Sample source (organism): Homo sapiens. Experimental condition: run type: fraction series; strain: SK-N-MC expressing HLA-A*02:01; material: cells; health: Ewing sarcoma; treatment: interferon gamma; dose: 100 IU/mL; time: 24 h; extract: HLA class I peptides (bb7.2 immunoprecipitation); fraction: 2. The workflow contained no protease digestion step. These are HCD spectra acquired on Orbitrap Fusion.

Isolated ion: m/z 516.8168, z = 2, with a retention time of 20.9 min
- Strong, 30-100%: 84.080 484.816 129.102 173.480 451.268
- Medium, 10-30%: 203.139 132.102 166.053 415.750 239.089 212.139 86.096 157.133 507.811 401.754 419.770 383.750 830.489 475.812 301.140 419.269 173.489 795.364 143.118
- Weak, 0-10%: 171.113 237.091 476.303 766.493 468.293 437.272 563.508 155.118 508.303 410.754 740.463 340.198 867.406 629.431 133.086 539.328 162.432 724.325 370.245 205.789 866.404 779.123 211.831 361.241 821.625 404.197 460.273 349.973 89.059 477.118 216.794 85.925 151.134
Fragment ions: 84.08 [Imm-K-17], 86.10 [Imm-L/I], 132.10 [y1], 203.14 [y2], 212.14 [b2-64], 340.20 [b3-64], 370.25 [int(KAVA)], 404.20 [b3], 415.75 [b7^2], 451.27 [b8^2], 468.29 [b4-64], 484.82 [prec-64^2], 507.81 [prec-18^2], 508.30 [prec-17^2], 629.43 [y6], 740.46 [y7-17], 766.49 [b7-64], 830.49 [b7]
Candidate: KM[+15.9949]QKKAVAI
Estimated probability: 90%
Molecular formula: C45H85N13O12S
Share of listed intensity explained: 48%
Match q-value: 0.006
Protein match: Serpin H1 (SERPINH1, P50454)
Protein positions: 296-304
Organism: Homo sapiens
Residues whose order the peaks leave open: K1-Q3, K4-V7